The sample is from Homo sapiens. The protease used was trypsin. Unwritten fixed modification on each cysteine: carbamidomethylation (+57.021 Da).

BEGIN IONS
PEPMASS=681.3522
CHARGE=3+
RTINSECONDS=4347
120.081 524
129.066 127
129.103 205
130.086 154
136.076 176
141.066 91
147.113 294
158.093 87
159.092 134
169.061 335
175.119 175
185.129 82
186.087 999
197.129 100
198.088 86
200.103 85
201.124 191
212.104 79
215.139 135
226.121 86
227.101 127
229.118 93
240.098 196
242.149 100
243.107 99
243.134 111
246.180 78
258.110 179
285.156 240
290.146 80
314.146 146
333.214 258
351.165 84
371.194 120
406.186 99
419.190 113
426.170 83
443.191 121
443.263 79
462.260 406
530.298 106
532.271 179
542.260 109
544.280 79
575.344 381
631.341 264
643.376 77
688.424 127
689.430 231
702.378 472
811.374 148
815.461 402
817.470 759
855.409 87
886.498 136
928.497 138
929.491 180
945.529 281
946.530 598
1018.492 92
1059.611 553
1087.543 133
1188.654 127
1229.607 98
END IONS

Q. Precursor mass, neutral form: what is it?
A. 2041.035 Da = 3 × (m/z − 1.00728).

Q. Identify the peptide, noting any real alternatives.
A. GQVEQANQELQELIQ(deam)SVK (99%)

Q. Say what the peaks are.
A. 186.087: b2; 817.470: y7; 462.260: y4; 575.344: y5; 169.061: b2-NH3; 147.113: y1; 945.529: y8; 333.214: y3; 285.156: b3; 129.103: y1-H2O; 130.086: y1-NH3; 314.146: internal QAN; 928.497: y8-NH3; 688.424: y6; 443.191: internal EQAN; 371.194: internal QEL; 542.260: b5; 158.093: a2; 855.409: b8; 246.180: y2